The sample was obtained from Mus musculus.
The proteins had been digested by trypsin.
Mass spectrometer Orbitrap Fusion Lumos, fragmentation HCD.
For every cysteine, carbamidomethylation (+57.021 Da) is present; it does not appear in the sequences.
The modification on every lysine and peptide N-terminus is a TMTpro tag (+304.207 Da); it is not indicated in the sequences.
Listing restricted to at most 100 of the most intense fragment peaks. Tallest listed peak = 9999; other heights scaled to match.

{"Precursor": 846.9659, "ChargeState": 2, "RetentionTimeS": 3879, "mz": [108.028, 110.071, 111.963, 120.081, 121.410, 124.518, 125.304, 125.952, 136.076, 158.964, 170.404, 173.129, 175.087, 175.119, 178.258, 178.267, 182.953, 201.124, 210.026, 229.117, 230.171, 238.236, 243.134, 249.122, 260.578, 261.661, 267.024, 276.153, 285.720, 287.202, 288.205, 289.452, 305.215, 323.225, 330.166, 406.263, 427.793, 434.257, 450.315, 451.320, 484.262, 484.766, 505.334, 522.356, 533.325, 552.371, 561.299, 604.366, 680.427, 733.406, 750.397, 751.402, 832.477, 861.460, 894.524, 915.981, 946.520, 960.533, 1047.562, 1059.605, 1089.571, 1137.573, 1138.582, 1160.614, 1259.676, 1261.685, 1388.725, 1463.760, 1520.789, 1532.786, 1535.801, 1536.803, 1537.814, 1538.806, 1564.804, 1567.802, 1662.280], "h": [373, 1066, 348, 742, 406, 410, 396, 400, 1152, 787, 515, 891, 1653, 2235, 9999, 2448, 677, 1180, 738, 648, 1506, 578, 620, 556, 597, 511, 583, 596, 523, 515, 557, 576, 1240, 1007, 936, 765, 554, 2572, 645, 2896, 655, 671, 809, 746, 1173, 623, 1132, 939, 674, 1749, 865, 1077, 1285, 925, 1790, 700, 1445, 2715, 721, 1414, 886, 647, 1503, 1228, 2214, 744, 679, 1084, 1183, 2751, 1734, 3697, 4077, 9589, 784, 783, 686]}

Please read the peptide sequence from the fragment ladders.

A neutral mass of 1691.917 Da follows from the precursor at m/z 846.9659 with charge 2+.

y ladder from the C-terminus, baseline water + proton = 19.018:
y1 175.119: +156.101 = R
y(n) 861.460: +686.341 = an open gap
y(n) 960.533: +99.073 = V
y(n) 1089.571: +129.038 = E
y(n) 1160.614: +71.043 = A
y(n) 1259.676: +99.062 = V
Last y -> MH+ (whole peptide): 433.25 = E with the terminal +304.21

b ladder from the N-terminus, baseline proton = 1.007:
b1 434.257: +433.250 = E with the terminal +304.21
b2 533.325: +99.068 = V
b3 604.366: +71.041 = A
b4 733.406: +129.040 = E
b5 832.477: +99.071 = V
b6 946.520: +114.043 = N
b7 1059.605: +113.085 = L/I
b(n) 1261.685: +202.080 = a gap that could be A + M, or T + T

Across the two ladders, b 1261.685 to the complement of y 175.119: 257.13 = a gap that could be A + W

Sequence with mass gaps: EVAEVNL{202.080}{257.13}R. Leu and Ile weigh the same, so both are written L.

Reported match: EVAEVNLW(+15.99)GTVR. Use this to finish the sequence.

The gap of 202.080 is W(+15.99), calculated 202.074.
The gap of 257.13 is GTV, calculated 257.138.
Peptide mass: 1691.917 Da (calculated).

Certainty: 0.85
Fragment ions:
  960.533 y(8)
  434.257 b(1)
  175.119 y(1)
  1259.676 y(11)
  733.406 b(4)
  946.520 b(6)
  1059.605 b(7)
  832.477 b(5)
  305.215 intact tag
  1160.614 y(10)
  533.325 b(2)
  604.366 b(3)
  861.460 y(7)
  1089.571 y(9)
  505.334 a(2)
  406.263 a(1)
  1261.685 b(8)